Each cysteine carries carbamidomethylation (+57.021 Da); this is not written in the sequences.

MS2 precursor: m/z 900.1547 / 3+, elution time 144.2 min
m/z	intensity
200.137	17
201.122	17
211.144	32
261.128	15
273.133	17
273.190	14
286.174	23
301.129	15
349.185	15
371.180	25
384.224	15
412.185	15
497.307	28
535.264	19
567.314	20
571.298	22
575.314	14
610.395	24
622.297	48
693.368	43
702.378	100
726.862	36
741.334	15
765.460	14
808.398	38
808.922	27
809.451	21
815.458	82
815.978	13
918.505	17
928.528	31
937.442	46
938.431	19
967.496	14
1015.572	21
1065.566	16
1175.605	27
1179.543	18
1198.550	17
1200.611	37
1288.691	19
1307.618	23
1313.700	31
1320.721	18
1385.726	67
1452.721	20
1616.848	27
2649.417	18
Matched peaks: 384.224: b4+, 497.307: b5+, 610.395: b6+, 693.368: y12++, 702.378: y6+, 815.458: y7+, 1015.572: y9+, 1175.605: y10+, 1200.611: b11+, 1288.691: y11+, 1313.700: b12+, 1385.726: y12+
Best hit: ALAQLLQAFEDIPLCSILGQIQEK [0.90]
Formula: C121H200N30O37S; Calculated monoisotopic mass: 2697.4411 Da; Precursor error: +0.4 ppm; Intensity explained: 39%; Bond coverage: 10 of 23; From protein: Myb-binding protein 1A isoform X3 (Mybbp1a, A0A9J7GDD4); Taxon: Cricetulus griseus; Neutral mass: 2697.442 Da

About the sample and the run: Species of origin: Cricetulus griseus. The study asks how lowering culture temperature changes the proteome of a monoclonal antibody-producing CHO-K1 cell line. Shake-flask cultures were grown at 37 °C, and after 48 h some flasks were shifted to 31 °C while the others stayed at 37 °C. Cells were sampled for label-free LC-MS/MS proteomics. Conditions of this sample: strain: CHO-K1 (monoclonal antibody producing); material: cells; medium: SFM-II; treatment: temperature shift to 31 °C. Proteins were subjected to digestion with trypsin. Measured on Orbitrap Eclipse (HCD).